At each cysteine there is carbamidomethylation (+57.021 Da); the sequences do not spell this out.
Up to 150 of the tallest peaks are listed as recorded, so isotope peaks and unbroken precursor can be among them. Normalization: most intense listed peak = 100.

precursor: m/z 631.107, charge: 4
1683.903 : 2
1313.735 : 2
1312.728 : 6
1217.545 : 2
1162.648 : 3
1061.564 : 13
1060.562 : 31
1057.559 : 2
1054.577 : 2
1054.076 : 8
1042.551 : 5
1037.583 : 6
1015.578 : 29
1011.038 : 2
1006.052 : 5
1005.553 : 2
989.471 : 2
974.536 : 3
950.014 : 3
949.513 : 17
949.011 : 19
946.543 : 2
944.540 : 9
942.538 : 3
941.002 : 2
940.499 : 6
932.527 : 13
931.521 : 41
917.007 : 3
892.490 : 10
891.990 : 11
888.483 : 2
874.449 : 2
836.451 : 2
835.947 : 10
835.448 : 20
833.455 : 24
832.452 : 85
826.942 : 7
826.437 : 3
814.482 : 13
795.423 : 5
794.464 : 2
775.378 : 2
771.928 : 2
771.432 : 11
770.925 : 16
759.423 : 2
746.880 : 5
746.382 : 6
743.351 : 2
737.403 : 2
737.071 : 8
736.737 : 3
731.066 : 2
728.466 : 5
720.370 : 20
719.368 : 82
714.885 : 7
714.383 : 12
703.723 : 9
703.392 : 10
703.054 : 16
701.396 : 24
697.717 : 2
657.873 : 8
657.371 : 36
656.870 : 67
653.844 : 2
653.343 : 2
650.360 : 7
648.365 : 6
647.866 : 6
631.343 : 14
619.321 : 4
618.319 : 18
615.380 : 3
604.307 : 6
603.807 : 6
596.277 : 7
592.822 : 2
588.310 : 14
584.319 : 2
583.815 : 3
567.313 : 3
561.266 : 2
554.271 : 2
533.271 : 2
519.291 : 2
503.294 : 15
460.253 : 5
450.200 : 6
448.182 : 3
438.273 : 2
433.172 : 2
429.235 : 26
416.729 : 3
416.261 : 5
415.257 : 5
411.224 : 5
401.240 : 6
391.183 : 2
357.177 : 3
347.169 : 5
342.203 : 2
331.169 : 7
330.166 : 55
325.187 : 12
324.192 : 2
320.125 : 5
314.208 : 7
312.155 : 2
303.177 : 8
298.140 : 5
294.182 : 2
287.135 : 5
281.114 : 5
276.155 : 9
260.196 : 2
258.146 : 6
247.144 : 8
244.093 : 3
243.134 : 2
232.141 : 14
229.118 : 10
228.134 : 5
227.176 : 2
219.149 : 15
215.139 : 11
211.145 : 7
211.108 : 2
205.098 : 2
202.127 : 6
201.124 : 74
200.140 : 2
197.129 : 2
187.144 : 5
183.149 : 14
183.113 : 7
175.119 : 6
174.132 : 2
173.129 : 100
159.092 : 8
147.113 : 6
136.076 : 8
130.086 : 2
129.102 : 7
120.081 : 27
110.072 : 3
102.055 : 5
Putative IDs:
* SLLTPLNLEIDPNAQRVKKDEK (confidence 99%)
Theoretical neutral mass: 2520.3912 Da
Backbone bonds with an ion: 15 of 21
From protein: Keratin, type II cuticular Hb4 (KRT84, Q9NSB2)
Protein positions: 145-166
Protein's organism: Homo sapiens
What each peak is:
102.055	imm. E
129.102	y1-H2O
130.086	y1-NH3
147.113	y1
173.129	a2
174.132	a2+i
183.113	b2-H2O
201.124	b2
202.127	b2+i
258.146	y2-H2O
276.155	y2
314.208	b3
324.192	y5(2+)
325.187	internal-PLN
357.177	internal-NLE
391.183	y3
415.257	b4
438.273	internal-PLNL
567.313	internal-PLNLE
647.866	y11-H2O(2+)
648.365	y11-H2O(2+)+i
656.870	y11(2+)
657.371	y11(2+)+i
657.873	y11(2+)+2i
703.054	y18(3+)
703.392	y18(3+)+i
703.723	y18(3+)+2i
714.383	y12(2+)
714.885	y12(2+)+i
736.737	y19(3+)
770.925	y13(2+)
771.432	y13(2+)+i
771.928	y13(2+)+2i
826.437	y14-H2O(2+)
835.448	y14(2+)
835.947	y14(2+)+i
836.451	y14(2+)+2i
888.483	b16(2+)
891.990	y15(2+)
892.490	y15(2+)+i
940.499	y16-NH3(2+)
941.002	y16-NH3(2+)+i
949.011	y16(2+)
949.513	y16(2+)+i
950.014	y16(2+)+2i
1005.553	y17(2+)
1006.052	y17(2+)+i
1054.076	y18(2+)
1054.577	y18(2+)+i
1312.728	y11
1313.735	y11+i

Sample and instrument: The sample was taken from Homo sapiens. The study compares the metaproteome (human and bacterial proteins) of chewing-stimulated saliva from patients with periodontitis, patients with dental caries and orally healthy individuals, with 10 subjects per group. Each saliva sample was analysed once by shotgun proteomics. Experimental condition: material: stimulated saliva; extract: LysC and trypsin digest; method: nano-LC C18 reversed phase, Q Exactive HF, top12 DDA HCD. Protein cleavage by trypsin. How were the ions fragmented? By HCD.